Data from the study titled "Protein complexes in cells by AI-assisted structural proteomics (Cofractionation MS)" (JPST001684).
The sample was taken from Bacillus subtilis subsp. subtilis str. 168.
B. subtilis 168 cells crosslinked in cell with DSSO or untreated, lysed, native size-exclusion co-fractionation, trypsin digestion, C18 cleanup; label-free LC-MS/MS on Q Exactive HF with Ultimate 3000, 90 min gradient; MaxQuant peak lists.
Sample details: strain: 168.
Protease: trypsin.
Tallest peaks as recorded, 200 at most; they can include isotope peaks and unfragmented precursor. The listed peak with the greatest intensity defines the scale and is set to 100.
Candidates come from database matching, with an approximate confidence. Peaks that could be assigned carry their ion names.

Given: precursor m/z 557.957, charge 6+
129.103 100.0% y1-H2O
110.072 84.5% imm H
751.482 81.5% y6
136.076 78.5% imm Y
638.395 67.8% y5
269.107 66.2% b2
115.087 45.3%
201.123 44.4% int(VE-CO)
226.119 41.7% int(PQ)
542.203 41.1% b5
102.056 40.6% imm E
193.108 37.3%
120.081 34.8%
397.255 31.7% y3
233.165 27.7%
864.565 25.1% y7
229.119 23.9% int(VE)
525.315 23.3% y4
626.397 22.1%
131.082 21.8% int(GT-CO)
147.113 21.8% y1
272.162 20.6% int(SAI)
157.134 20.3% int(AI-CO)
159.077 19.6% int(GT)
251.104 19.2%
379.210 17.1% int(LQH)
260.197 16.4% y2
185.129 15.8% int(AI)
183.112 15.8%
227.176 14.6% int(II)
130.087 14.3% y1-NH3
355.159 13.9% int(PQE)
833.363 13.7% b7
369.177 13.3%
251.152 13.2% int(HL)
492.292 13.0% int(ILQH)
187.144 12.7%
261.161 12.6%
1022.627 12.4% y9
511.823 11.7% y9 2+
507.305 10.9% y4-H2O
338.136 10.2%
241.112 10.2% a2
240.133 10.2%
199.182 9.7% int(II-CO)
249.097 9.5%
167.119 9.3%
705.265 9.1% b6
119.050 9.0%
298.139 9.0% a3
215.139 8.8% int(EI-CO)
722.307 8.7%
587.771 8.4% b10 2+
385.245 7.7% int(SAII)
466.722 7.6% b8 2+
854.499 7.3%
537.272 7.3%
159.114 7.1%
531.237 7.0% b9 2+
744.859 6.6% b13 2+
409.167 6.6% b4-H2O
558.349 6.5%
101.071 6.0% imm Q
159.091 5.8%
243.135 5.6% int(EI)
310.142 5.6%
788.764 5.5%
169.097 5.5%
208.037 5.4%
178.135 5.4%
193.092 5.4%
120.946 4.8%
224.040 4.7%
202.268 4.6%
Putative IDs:
* HMGTDYKVEIEGKDYTPQEVSAIILQHLK - 0.99
Bond coverage: 16 of 28
Neutral mass: 3341.698 Da